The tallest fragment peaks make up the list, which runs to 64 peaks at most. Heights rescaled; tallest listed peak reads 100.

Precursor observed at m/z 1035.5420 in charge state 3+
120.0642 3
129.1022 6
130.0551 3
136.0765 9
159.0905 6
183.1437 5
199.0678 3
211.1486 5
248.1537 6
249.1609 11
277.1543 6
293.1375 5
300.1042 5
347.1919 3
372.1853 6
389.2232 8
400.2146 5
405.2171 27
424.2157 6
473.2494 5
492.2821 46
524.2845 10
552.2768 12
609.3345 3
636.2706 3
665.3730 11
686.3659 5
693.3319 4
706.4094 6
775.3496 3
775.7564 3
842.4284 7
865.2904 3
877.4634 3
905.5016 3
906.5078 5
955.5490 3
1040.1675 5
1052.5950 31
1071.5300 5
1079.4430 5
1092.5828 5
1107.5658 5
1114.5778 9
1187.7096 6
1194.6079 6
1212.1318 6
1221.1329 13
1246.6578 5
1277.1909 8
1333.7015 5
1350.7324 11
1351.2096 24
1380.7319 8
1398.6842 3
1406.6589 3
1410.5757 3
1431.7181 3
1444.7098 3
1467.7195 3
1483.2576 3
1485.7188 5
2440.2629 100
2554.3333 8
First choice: YLQFLPDGFLRGVLQYSSDQALTPFTK (prob. 0.99)
Monoisotopic mass: 3103.6019 Da
Precursor error: +0.7 ppm
Share of listed intensity explained: 57%
Stretches of unproven order: Y1-L2, P6-D7, G8-L10, G12-L14, Q15-S17, S18-D19, L22-T23, P24-K27
Explained peaks:
  492.2821 y4
  706.4094 y6
  389.2232 y7(2+)
  905.5016 y8
  1107.5658 y10
  1485.7188 y13
  1114.5778 y20(2+)
  2440.2629 y22
  1277.1909 y23(2+)
  277.1543 b2
  405.2171 b3
  552.2768 b4
  665.3730 b5
  1194.6079 b10
  1350.7324 b11
  129.1022 y1-H2O
  1467.7195 y13-H2O
  1212.1318 y22-NH3(2+)
  1333.7015 b11-NH3
  249.1609 a2
  524.2845 a4
  136.0765 Imm-Y

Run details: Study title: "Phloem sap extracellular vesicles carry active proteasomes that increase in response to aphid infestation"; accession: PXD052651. Material from Cucumis melo var. momordica was analysed. The sample: material: phloem sap extracellular vesicles. Peptides were produced with trypsin as the protease. Instrument = TripleTOF 5600.